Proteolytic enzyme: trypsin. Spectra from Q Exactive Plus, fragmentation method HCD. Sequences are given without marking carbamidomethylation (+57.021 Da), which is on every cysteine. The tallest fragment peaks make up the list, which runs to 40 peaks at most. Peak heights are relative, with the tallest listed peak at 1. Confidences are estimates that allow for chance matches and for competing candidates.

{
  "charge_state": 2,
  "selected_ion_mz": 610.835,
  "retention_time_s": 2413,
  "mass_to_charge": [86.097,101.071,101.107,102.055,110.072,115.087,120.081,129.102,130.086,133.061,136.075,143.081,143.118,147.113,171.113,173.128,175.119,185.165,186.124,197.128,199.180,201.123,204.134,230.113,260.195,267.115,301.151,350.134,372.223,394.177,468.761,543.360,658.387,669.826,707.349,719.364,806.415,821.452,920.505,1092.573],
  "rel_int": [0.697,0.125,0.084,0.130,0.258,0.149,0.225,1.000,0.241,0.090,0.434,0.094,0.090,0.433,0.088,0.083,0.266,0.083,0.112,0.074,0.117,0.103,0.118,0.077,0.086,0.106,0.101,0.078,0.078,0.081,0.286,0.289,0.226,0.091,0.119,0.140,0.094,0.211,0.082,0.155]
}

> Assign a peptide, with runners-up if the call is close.
KGDVYN(deam)AVVVR
Confidence: almost certain

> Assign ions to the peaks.
- 101.11: a1
- 136.08: imm Y
- 175.12: y1
- 186.12: b2
- 301.15: b3
- 350.13: YN(deam)A internal
- 543.36: y5
- 658.39: y6
- 821.45: y7
- 1092.57: y10

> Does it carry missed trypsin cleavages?
1 left uncut: after K1.

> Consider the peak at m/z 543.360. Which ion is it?
m/z 543.360 is due to y5, that is, the last 5 residues (AVVVR), charge 1+.